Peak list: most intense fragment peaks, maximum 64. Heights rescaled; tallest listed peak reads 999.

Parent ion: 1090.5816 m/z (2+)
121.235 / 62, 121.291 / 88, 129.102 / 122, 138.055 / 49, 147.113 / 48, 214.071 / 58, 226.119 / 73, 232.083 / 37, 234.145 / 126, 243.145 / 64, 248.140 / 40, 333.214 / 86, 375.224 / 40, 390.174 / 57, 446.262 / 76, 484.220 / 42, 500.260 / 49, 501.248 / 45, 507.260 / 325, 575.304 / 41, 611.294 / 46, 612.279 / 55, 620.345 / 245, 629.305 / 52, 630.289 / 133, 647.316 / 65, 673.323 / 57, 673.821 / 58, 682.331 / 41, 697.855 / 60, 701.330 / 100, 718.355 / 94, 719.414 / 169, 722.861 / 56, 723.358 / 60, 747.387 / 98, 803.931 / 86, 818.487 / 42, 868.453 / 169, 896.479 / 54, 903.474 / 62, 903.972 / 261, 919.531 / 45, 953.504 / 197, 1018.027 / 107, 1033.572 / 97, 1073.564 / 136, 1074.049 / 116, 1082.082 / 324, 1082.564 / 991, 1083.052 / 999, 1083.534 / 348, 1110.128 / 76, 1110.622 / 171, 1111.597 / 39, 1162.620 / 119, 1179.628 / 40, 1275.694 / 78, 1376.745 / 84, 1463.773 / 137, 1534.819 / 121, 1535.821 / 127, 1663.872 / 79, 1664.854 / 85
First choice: GGQEHLGRPVFNTVLEAVEK
Assignment confidence: 90%
Alternatives: none in contention
Formula: C96H154N28O30
Calculated monoisotopic mass: 2179.1386 Da
Precursor mass error: +4.6 ppm
Matched intensity: 5%
Bond coverage: 4 of 19
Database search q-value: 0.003
Protein: Succinate--CoA ligase [ADP-forming] subunit alpha (sucD, F0RCP9)
Protein positions: 44-63
Protein's organism: Cellulophaga lytica
Neutral mass: 2179.149 Da
Order taken from the database: G1-L15, V18-E19
Fragment assignments: 129.10 = y1-H2O; 147.11 = y1; 375.22 = y3; 446.26 = y4; 575.30 = y5; 903.47 = b17++

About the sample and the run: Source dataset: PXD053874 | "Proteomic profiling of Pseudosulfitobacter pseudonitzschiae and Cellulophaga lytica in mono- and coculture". The study's record names Cellulophaga lytica and Pseudosulfitobacter pseudonitzschiae. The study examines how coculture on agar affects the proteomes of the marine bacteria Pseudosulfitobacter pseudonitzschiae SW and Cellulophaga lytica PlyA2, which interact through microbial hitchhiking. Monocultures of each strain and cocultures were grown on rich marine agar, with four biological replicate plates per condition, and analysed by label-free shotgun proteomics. Sample details: material: cells from agar colonies; medium: RMAR agar (1.2% agar). Enzyme: trypsin. Instrument = Orbitrap Exploris 480; fragmentation = HCD.